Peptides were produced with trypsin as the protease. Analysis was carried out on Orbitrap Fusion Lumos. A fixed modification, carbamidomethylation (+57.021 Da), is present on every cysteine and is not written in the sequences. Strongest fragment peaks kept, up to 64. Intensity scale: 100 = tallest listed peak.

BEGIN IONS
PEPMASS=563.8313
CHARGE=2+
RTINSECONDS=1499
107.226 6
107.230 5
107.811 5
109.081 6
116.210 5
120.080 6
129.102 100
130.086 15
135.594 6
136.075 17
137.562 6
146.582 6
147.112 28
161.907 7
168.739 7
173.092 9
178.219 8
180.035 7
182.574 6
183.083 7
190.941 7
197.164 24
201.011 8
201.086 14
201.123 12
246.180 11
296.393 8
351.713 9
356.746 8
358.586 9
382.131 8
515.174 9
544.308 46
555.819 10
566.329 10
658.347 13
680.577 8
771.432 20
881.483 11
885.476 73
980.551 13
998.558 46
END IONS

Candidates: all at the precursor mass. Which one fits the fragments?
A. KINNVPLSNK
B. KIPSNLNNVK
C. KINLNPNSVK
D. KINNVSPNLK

KINLNPNSVK, option C.

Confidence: 99%
Explained peaks:
- y1, 147.112
- y2, 246.180
- y5, 544.308
- y6, 658.347
- y7, 771.432
- y8, 885.476
- y9, 998.558
- b8, 881.483
- b9, 980.551
- y1-H2O, 129.102
- y1-NH3, 130.086
- b5-NH3, 566.329